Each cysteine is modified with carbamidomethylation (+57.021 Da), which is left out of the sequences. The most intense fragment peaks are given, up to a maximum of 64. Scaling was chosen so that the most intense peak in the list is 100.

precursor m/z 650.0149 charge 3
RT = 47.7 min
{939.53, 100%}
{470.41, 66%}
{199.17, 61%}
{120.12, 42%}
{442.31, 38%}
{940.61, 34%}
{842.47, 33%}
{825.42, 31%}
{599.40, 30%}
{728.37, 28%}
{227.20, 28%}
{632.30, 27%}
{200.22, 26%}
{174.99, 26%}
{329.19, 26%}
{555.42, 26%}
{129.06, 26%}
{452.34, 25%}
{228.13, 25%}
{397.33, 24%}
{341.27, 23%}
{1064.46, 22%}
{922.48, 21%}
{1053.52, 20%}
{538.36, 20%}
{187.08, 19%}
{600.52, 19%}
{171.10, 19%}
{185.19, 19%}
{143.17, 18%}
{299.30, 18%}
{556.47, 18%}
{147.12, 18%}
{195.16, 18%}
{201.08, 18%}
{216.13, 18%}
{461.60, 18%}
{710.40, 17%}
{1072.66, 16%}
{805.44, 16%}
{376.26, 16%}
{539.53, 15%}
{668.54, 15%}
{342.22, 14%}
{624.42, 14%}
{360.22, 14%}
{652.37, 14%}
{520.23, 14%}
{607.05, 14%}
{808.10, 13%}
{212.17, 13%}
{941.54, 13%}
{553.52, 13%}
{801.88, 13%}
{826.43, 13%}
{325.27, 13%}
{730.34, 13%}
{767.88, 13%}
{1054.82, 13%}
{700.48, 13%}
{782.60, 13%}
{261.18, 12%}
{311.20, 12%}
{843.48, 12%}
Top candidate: LITNLININPNEFYNR
Confidence: firm
Molecular formula: C88H138N24O26 | Matched intensity: 47% | From protein: Outer membrane protein assembly factor BamA (bamA, P57331)
Peak identities:
120.12: Imm-F
199.17: a2
227.20: b2
442.31: b4
452.34: y3
470.41: y7++
538.36: b5-NH3
555.42: b5
599.40: y4
668.54: b6
710.40: y5-H2O
728.37: y5
782.60: b7
825.42: y6-NH3
826.43: y6-NH3 isotope
842.47: y6
843.48: y6 isotope
922.48: y7-NH3
939.53: y7
940.61: y7 isotope
1053.52: y8

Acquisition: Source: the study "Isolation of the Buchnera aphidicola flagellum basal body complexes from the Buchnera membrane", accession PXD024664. Origin (species): Buchnera aphidicola str. APS (Acyrthosiphon pisum). Conditions of this sample: strain: APS (symbiont of Acyrthosiphon pisum); material: Buchnera cells isolated from pea aphids; host: Acyrthosiphon pisum line LSR1, 4th instar. Digested with trypsin. Data acquired on Orbitrap Fusion. Fragments were measured at unit resolution, so match them within 0.5 m/z.